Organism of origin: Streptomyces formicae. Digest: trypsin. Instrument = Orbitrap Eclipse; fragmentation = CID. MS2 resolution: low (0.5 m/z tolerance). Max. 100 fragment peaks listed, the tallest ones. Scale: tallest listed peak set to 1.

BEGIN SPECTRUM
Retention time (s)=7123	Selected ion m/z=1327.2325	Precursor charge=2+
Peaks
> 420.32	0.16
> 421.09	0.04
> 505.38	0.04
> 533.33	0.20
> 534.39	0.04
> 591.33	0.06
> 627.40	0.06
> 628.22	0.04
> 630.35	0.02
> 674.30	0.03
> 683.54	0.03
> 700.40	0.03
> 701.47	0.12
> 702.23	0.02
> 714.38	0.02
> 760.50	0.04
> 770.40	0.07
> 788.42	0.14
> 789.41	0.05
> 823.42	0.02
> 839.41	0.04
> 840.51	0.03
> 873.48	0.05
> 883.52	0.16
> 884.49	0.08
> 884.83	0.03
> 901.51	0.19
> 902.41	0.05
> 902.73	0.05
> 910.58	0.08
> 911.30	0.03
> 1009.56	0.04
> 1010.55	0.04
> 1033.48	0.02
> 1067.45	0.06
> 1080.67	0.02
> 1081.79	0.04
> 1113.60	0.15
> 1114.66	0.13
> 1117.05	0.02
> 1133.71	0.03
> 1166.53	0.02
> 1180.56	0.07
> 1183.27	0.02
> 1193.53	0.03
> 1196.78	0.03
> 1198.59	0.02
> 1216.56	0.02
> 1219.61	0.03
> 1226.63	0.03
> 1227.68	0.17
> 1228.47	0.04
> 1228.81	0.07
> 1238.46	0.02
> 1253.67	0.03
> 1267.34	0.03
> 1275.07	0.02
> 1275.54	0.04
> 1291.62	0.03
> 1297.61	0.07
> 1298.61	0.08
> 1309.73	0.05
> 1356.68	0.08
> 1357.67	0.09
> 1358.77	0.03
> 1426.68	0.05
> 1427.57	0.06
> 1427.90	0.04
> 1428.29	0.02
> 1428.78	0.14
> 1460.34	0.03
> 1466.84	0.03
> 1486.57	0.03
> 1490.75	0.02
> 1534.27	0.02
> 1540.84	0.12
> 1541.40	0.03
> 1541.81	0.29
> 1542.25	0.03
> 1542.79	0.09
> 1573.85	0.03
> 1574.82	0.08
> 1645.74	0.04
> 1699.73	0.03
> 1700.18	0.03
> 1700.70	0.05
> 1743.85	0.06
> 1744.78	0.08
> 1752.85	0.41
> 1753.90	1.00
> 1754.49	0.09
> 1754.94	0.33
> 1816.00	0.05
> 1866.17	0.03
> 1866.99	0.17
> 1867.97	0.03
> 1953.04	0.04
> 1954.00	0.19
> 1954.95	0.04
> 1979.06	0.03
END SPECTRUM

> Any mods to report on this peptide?
Yes, this peptide has a TMTpro tag on the N-terminus.

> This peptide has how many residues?
The peptide has 22 residues.

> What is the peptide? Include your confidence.
[TMTpro]-DLPASLPDLAEFAVAYVAFALR
Reliability: high, 99%

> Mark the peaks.
839.41 y7; 910.58 y8; 1009.56 y9; 1080.67 y10; 1227.68 y11; 1356.68 y12; 714.38 y13 2+; 1540.84 y14; 1752.85 y16; 1953.04 y18; 420.32 b1; 533.33 b2; 630.35 b3; 701.47 b4; 788.42 b5; 901.51 b6; 1113.60 b8; 1226.63 b9; 1426.68 b11; 1573.85 b12; 1743.85 b14; 683.54 b4-H2O; 770.40 b5-H2O; 883.52 b6-H2O; 505.38 a2; 760.50 a5; 873.48 a6; 534.39 b2 M+1; 789.41 b5 M+1; 840.51 y7 M+1; 884.49 b6-H2O M+1; 902.41 b6 M+1; 1114.66 b8 M+1

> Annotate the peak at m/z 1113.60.
The annotation at m/z 1113.60 is b8, which stands for the first 8 residues (DLPASLPD), charge 1+.

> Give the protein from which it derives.
Putative transcriptional regulator, TetR family (KY5_6647c, A0A291QJP8), residues 79 to 100.